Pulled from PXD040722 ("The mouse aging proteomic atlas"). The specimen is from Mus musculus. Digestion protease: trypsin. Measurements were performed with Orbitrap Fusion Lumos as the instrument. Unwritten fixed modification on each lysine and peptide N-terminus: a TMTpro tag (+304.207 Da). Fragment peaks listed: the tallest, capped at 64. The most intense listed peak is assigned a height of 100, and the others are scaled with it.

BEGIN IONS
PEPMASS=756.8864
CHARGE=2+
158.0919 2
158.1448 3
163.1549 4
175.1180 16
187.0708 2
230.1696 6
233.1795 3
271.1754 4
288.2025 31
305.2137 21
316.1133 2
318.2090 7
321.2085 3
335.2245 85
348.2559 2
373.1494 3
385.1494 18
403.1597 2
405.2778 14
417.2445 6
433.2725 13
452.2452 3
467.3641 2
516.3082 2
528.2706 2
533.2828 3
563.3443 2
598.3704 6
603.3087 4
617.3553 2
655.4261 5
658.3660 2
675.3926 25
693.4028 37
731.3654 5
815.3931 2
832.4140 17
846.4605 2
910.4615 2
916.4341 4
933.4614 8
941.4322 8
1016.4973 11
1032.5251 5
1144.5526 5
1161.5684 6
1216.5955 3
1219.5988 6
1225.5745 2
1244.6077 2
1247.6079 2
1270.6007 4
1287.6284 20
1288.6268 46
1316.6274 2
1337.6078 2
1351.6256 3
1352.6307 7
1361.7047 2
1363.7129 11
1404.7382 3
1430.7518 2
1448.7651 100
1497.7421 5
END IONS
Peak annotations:
  158.0919 y1-NH3+
  175.1180 y1+
  271.1754 y2-NH3+
  288.2025 y2+
  305.2137 tag ion
  316.1133 int. GEE
  405.2778 a1+
  417.2445 y3+
  433.2725 b1+
  516.3082 b2-CH4SO+
  603.3087 y5+
  617.3553 b3-CH4SO+
  731.3654 y6+
  815.3931 y7-NH3+
  832.4140 y7+
  846.4605 b5-CH4SO+
  910.4615 b5+
  916.4341 y8-NH3+
  933.4614 y8+
  1016.4973 y9-CH4SO+
  1032.5251 b7-CH4SO+
  1161.5684 b8-CH4SO+
  1225.5745 b8+
Call: QM[+15.9949]TTQGEELR (confident)
Formula: C55[13C]7H106N16[15N]2O23S
Theoretical neutral mass: 1511.7574 Da
Error: +0.5 ppm
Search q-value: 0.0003
Source protein: Golgin subfamily A member 4 (Golga4, Q91VW5)
Protein positions: 413-422
Precursor neutral mass: 1511.758 Da